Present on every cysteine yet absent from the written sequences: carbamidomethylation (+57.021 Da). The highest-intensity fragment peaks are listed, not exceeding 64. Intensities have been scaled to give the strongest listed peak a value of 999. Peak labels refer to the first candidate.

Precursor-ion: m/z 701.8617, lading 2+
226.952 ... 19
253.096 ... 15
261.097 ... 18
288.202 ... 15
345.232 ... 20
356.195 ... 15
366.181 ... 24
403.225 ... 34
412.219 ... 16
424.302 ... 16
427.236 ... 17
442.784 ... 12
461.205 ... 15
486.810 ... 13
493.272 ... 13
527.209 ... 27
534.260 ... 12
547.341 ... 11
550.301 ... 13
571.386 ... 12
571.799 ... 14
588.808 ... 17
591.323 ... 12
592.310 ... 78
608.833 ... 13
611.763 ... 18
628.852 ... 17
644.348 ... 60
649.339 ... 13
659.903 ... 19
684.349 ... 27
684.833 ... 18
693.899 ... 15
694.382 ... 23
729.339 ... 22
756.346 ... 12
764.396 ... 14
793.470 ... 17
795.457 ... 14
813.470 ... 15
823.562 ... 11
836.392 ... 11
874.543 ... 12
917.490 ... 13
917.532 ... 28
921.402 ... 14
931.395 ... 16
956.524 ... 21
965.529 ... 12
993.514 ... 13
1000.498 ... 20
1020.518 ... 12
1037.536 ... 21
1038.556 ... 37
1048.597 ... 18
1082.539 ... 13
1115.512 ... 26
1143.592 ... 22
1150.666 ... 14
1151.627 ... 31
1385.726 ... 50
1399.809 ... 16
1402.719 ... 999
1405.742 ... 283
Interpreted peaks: b2 = 253.096, y2 = 288.202, b3 = 366.181, y3 = 403.225, y4 = 550.301, y9^2 = 644.348, b6-NH3 = 836.392, b7 = 1000.498, y7-NH3 = 1020.518, y7 = 1037.536, b8 = 1115.512, prec = 1402.719
Leading candidate: DHLCK[hydroxyisobutyryl]LFDIR (toss-up, 40%)
Measured neutral mass: 1401.709 Da

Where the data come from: The biological material was derived from Mus musculus. Sample details: material: kidney. Protease: trypsin. The mass spectrometer used for acquisition was timsTOF Pro. These are deconvoluted peaks, so an ion of higher charge, the precursor included, can appear at its 1+ m/z.